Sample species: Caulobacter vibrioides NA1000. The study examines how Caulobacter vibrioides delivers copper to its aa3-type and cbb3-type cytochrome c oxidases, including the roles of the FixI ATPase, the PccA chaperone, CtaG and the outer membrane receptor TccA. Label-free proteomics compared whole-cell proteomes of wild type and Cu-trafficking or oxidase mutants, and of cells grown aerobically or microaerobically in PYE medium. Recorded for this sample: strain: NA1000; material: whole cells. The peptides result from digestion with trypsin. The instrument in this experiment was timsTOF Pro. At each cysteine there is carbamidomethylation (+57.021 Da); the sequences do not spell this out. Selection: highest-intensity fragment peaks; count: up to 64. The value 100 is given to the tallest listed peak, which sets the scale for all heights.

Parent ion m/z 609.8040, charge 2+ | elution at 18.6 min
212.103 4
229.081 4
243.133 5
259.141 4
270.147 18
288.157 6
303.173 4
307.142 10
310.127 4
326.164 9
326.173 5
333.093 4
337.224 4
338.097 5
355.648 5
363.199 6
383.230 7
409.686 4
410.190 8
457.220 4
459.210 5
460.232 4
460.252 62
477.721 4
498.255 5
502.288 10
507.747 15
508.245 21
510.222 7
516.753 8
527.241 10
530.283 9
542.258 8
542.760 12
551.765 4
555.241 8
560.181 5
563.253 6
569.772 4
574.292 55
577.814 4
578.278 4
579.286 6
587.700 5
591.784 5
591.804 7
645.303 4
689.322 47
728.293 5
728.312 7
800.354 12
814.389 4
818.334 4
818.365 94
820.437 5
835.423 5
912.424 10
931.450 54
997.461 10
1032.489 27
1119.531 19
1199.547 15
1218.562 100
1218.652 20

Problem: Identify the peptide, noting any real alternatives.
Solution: VSTLQ[Deamidated]DNPSTR
Confidence: almost certain, 99%

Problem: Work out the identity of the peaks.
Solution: 363.20 -> y3 | 460.25 -> y4 | 574.29 -> y5 | 689.32 -> y6 | 818.37 -> y7 | 409.69 -> y7²⁺ | 931.45 -> y8 | 1032.49 -> y9 | 516.75 -> y9²⁺ | 1119.53 -> y10 | 288.16 -> b3 | 530.28 -> b5 | 259.14 -> y2-NH3 | 800.35 -> y7-H2O | 457.22 -> y8-H2O²⁺ | 507.75 -> y9-H2O²⁺ | 270.15 -> b3-H2O | 383.23 -> b4-H2O | 502.29 -> a5 | 212.10 -> int. NP | 243.13 -> int. LQ[Deamidated] | 459.21 -> int. TLQ[Deamidated]D

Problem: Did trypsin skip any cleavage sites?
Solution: No site was missed.

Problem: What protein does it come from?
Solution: Large ribosomal subunit protein uL30 (rpmD, B8H4F2), residues 37 to 47.